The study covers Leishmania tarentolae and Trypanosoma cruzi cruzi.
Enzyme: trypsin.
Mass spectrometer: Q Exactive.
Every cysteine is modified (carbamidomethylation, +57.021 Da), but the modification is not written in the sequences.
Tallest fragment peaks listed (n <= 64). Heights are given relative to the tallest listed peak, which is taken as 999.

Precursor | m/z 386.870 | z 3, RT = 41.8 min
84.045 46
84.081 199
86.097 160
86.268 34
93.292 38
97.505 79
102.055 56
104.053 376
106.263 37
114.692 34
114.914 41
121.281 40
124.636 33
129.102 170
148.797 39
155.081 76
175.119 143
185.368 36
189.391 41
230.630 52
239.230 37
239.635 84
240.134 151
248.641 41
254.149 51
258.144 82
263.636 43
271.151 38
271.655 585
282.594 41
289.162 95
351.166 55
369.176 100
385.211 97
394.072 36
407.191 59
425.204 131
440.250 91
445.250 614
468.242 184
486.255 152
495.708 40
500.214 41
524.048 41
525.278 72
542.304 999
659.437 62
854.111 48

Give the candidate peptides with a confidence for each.
EKEVMPGVNR (very high)

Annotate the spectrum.
imm E-18 84.05, imm K-17 84.08, a1 102.06, imm M 104.05, int PG 155.08, y1 175.12, b2-18 240.13, int PGV 254.15, b2 258.14, y2-18 271.15, y5^2 271.66, y2 289.16, b3-18 369.18, y4 445.25, b4-18 468.24, b4 486.26, y5-17 525.28, y5 542.30

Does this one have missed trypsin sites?
1 (after K2).

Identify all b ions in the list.
b2 and b4.